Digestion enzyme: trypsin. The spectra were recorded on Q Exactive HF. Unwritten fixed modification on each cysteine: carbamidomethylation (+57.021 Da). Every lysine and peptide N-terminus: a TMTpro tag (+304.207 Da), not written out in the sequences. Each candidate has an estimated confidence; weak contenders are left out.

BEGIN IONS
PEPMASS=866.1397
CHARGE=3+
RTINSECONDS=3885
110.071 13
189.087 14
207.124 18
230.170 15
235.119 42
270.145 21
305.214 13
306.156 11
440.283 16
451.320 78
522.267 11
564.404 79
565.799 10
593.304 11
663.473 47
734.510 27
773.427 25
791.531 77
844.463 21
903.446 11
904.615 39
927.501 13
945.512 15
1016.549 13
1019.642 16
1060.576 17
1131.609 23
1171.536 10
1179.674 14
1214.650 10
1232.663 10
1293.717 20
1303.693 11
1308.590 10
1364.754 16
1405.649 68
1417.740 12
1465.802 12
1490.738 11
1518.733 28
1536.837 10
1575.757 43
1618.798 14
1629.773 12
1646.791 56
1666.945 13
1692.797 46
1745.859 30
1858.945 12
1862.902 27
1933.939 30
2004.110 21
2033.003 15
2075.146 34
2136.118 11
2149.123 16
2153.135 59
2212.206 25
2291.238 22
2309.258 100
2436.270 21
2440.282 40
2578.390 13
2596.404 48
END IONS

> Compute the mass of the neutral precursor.
The m/z less the proton mass (1.00728), all multiplied by 3, is 2595.397 Da.

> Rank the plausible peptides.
{"STVPHAYATANCDLGAVLK": 0.99}

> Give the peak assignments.
110.071 imm. H, 207.124 internal PH-CO, 235.119 internal PH, 305.214 tag ion, 306.156 internal PHA, 451.320 y1, 564.404 y2, 663.473 y3, 734.510 y4, 791.531 y5, 903.446 b14^2+, 904.615 y6, 1019.642 y7, 1060.576 b7, 1131.609 b8, 1179.674 y8, 1214.650 b9-H2O, 1232.663 b9, 1293.717 y9, 1303.693 b10, 1364.754 y10, 1417.740 b11, 1465.802 y11, 1536.837 y12, 1692.797 b13, 1862.902 b15, 1933.939 b16, 2033.003 b17, 2596.404 parent

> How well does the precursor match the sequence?
Error -0.1 ppm vs. calculated m/z 866.1398.

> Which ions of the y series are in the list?
y1, y2, y3, y4, y5, y6, y7, y8, y9, y10, y11 and y12.

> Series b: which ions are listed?
b7, b8, b9, b10, b11, b13, b14, b15, b16 and b17.